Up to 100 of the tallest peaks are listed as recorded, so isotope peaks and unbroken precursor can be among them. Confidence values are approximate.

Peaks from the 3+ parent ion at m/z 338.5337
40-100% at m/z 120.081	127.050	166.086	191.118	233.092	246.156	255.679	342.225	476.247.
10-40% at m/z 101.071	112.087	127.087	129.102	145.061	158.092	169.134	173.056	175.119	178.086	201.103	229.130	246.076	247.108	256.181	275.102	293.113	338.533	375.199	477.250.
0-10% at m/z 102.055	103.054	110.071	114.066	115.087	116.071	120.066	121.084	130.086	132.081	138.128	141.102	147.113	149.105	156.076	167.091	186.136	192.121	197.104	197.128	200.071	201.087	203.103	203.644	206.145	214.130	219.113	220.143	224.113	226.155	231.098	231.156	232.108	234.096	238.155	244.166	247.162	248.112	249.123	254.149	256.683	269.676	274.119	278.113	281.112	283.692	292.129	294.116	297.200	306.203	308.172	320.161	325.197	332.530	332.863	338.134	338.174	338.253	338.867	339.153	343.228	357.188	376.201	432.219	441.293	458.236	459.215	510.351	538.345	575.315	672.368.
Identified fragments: 175.119 y1 +R | 246.156 y2 +A | 375.199 y3 +E | 476.247 y4 +T | 575.315 y5 +V | 672.368 y6 +P | 214.130 b1 +[Carbamidomethyl]-R | 342.225 b2 +K | 220.143 b3^2 +P | 538.345 b4 +V | 269.676 b4^2 | 158.092 y1-NH3 | 229.130 y2-NH3 | 357.188 y3-H2O | 458.236 y4-H2O | 459.215 y4-NH3 | 325.197 b2-NH3 | 186.136 a1 | 510.351 a4 | 332.530 precursor-H2O^3 | 338.533 precursor^3 | 102.055 E immonium | 112.087 R-NH3 immonium | 332.863 precursor-H2O^3+i | 338.867 precursor^3+i | 343.228 b2+i | 376.201 y3+i | 477.250 y4+i
Candidate: [Carbamidomethyl]-RKPVTEAR [0.80]; or another sequence or form [0.20]
Observed mass: 1012.579 Da

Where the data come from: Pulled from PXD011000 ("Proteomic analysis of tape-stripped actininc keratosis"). Sample source (organism): Homo sapiens. Sample conditions: material: skin stratum corneum (tape strip); clinical group: actinic keratosis lesion. Enzyme used for proteolysis: trypsin. Instrument = Q Exactive; fragmentation = HCD.